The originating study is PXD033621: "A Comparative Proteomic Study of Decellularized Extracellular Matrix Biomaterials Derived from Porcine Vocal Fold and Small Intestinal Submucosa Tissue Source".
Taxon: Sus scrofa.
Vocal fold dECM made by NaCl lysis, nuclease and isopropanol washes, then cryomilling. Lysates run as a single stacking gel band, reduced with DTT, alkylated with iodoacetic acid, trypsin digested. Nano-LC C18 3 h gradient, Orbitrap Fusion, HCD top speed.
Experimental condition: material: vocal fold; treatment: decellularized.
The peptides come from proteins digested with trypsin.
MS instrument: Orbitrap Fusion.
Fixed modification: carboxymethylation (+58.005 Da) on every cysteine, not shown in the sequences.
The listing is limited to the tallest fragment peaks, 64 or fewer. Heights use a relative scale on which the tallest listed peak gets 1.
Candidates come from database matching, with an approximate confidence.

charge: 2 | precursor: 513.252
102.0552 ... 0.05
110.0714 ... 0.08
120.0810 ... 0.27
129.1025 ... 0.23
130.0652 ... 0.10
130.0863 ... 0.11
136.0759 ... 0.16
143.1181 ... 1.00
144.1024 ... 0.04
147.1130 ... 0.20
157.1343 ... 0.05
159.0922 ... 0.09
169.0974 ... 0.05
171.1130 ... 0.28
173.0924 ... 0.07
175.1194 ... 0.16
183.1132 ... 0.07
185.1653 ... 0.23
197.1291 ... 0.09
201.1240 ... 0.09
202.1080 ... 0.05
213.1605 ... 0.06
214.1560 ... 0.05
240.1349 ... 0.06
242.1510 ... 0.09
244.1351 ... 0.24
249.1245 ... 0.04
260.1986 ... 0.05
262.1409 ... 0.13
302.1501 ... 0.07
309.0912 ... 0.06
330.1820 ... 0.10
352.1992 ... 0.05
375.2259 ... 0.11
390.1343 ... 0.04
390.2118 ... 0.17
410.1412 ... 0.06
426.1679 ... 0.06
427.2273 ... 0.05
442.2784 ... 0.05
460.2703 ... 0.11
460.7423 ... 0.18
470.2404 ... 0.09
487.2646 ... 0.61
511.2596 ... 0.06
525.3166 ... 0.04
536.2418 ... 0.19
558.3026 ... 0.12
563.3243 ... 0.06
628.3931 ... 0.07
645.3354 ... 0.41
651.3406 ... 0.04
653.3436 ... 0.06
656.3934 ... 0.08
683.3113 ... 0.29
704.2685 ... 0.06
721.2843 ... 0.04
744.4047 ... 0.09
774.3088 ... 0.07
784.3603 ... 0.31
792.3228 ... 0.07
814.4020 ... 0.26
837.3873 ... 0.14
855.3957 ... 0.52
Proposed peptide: GLATFCLDK
Estimated probability: 99%
Modified residues: only the fixed ones
Calculated mass: 1024.4899 Da
Cleavages seen: 7 of 8
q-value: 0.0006
Precursor neutral mass: 1024.489 Da
Order taken from the database: G1-L2
Labelled peaks:
  147.11 y1
  262.14 y2
  375.23 y3
  536.24 y4
  683.31 y5
  784.36 y6
  855.40 y7
  171.11 b2
  242.15 b3
  129.10 y1-H2O
  130.09 y1-NH3
  837.39 y7-H2O
  143.12 a2
  214.16 a3
  173.09 internal AT
  249.12 internal TF
  309.09 internal FC
  390.13 internal CLD
  410.14 internal TFC
  120.08 F immonium